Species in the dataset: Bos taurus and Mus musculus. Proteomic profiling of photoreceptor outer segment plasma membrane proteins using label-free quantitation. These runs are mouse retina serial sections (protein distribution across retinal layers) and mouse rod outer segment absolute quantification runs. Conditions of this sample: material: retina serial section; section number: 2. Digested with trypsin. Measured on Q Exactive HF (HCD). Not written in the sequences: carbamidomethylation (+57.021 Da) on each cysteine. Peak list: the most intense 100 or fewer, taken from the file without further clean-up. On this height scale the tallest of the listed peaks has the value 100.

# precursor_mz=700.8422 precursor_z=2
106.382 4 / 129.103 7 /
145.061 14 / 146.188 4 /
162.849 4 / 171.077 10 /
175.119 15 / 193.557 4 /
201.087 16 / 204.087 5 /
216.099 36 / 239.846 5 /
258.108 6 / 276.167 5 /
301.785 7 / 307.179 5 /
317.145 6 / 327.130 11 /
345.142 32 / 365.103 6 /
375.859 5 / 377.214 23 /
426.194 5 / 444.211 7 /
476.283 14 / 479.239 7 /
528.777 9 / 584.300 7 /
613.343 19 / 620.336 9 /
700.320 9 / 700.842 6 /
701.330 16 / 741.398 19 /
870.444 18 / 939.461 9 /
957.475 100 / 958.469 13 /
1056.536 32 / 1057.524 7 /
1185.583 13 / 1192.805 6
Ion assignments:
  175.119 y1 +R
  276.167 y2 +T
  377.214 y3 +T
  476.283 y4 +V
  613.343 y5 +H
  741.398 y6 +Q
  870.444 y7 +E
  957.475 y8 +S
  479.239 y8++
  1056.536 y9 +V
  528.777 y9++
  1185.583 y10 +E
  145.061 b2 +SG
  216.099 b3 +A
  345.142 b4 +E
  444.211 b5 +V
  939.461 y8-H2O
  584.300 y10-H2O++
  327.130 b4-H2O
  426.194 b5-H2O
  317.145 a4
  700.842 parent++
  201.087 internal AE
  258.108 internal EQ
Sequence: SGAEVSEQHVTTR, probability 99%
Modifications: none | Elemental formula: C56H93N19O23 | Theoretical neutral mass: 1399.6692 Da | Error: +0.5 ppm | Intensity explained: 77% | Backbone bonds with an ion: 11 of 12 | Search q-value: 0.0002 | Protein's organism: Mus musculus